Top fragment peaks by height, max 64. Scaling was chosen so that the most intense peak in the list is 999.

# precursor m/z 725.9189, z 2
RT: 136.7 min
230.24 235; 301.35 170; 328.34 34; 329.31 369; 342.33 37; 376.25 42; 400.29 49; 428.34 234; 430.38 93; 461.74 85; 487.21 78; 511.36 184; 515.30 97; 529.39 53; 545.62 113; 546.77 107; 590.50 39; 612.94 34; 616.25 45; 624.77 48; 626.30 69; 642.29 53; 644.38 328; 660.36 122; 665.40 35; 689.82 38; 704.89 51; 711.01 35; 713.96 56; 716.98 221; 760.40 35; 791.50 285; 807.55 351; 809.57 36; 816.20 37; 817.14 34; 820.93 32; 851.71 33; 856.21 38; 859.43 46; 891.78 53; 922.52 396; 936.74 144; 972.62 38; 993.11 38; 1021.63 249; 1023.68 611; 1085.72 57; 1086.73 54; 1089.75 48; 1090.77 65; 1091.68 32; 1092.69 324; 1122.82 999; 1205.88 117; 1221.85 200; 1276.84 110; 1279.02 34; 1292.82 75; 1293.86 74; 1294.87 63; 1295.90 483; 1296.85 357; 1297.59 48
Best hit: (tmt)-VVSEFMVALAR [0.99]
Modified residues: a TMT 6/10/11-plex tag on the N-terminus | Formula: C63[13C]4H112N15[15N]O17S | Calculated mass: 1449.8217 Da | Error: +1.1 ppm | Matched intensity: 61% | Cleavages seen: 10 of 10 | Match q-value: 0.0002 | Species: Paratrimastix pyriformis | Measured neutral mass: 1449.823 Da
Fragment assignments: {"301.35": "a1+", "329.31": "b1+", "342.33": "y3-NH3+", "428.34": "b2+", "430.38": "y4+", "515.30": "b3+", "529.39": "y5+", "644.38": "b4+", "660.36": "y6+", "716.98": "prec-H2O++", "791.50": "b5+", "807.55": "y7+", "922.52": "b6+", "936.74": "y8+", "1021.63": "b7+", "1023.68": "y9+", "1092.69": "b8+", "1122.82": "y10+", "1205.88": "b9+", "1276.84": "b10+"}

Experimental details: Sample source (organism): Paratrimastix pyriformis. Experimental condition: material: cells; tmt channels: differential centrifugation subcellular fractions (LOPIT). Proteolysis: trypsin. MS/MS on Orbitrap Fusion, fragmentation by CID. Fragment masses are of low resolution, good to about 0.5 m/z.